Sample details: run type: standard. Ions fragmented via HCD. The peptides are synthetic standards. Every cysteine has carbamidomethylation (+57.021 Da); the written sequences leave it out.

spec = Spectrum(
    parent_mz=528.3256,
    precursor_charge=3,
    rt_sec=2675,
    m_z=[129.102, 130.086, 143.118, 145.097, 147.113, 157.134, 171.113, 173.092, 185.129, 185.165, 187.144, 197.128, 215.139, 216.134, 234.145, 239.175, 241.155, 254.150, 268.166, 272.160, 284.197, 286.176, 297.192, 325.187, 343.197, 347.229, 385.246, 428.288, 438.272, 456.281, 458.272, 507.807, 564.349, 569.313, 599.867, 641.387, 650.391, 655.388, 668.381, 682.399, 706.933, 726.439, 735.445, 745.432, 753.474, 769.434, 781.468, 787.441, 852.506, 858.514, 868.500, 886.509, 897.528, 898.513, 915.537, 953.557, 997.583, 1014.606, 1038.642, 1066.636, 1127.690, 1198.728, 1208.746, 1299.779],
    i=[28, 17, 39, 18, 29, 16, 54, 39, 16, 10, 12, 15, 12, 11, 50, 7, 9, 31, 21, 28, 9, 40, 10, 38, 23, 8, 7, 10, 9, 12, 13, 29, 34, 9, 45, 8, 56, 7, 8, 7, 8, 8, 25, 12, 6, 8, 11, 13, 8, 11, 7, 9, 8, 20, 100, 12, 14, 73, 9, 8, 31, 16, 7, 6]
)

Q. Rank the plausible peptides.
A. LGLTALVGLRQNLSK
Posterior probability: 99%

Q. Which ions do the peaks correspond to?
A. 129.10 -> y1-18, 130.09 -> y1-17, 143.12 -> a2, 145.10 -> int TA-28, 147.11 -> y1, 157.13 -> int AL-28, 171.11 -> b2, 173.09 -> int TA, 185.13 -> int AL, 187.14 -> int LT-28, 197.13 -> int LT-18, 215.14 -> int LT, 216.13 -> y2-18, 234.15 -> y2, 254.15 -> int GLT-18, 268.17 -> int LTA-18, 272.16 -> int GLT, 284.20 -> b3, 286.18 -> int LTA, 343.20 -> int GLTA, 347.23 -> y3, 385.25 -> b4, 428.29 -> a5, 438.27 -> b5-18, 456.28 -> b5, 458.27 -> y8(2+), 507.81 -> y9(2+), 564.35 -> y10(2+), 599.87 -> y11(2+), 641.39 -> y12-18(2+), 650.39 -> y12(2+), 706.93 -> y13(2+), 726.44 -> y14-18(2+), 735.45 -> y14(2+), 745.43 -> y6, 858.51 -> y7, 897.53 -> y8-18, 898.51 -> y8-17, 915.54 -> y8, 997.58 -> y9-17, 1014.61 -> y9, 1127.69 -> y10, 1198.73 -> y11, 1299.78 -> y12

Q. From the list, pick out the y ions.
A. y1, y2, y3, y6, y7, y8, y9, y10, y11, y12, y13 and y14.

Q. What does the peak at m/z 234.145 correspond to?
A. m/z 234.145 is identified as y2, representing the last 2 residues (SK), charge 1+.

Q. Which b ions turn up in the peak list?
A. b2, b3, b4 and b5.